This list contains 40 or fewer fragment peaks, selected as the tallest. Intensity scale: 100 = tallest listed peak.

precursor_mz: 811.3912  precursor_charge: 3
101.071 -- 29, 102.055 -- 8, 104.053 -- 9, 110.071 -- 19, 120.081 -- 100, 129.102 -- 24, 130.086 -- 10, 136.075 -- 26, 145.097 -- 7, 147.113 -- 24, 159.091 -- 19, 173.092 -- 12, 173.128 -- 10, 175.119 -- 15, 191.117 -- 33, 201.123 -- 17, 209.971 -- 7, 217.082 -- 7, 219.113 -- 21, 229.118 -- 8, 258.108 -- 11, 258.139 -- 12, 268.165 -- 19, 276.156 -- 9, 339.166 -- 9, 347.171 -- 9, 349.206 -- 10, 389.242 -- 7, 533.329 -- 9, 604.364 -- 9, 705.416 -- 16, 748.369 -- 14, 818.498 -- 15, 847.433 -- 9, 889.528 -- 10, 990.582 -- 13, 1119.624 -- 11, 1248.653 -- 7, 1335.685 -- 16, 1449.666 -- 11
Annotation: 147.113 (y1+), 276.156 (y2+), 389.242 (y3+), 748.369 (y6+), 847.433 (y7+), 1449.666 (y13+), 219.113 (b2+), 347.171 (b3+), 129.102 (y1-H2O+), 130.086 (y1-NH3+), 191.117 (a2+), 201.123 (int. EV-CO), 229.118 (int. EV), 258.108 (int. QE), 101.071 (immonium Q), 102.055 (immonium E), 104.053 (immonium M), 110.071 (immonium H), 120.081 (immonium F)
Suggested sequence: FAQEVSAHLGGPFDEVNNMIEK, very likely
PTMs: none | Chemical formula: C107H162N28O35S | Calculated monoisotopic mass: 2431.1478 Da | Matched intensity: 59% | Protein: Uncharacterized protein (PCOR1329_LOCUS15023, A0ABN9QXG9) | Residues: 54-75 | Observed mass: 2431.152 Da | Order taken from the database: F1-A2, E4-L9, G10-E15, N17-M19

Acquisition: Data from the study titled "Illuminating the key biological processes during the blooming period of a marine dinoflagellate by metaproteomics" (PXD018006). Organism: Prorocentrum donghaiense. Protease for the digest: trypsin. The instrument in this experiment was Q Exactive HF; ions were fragmented by HCD.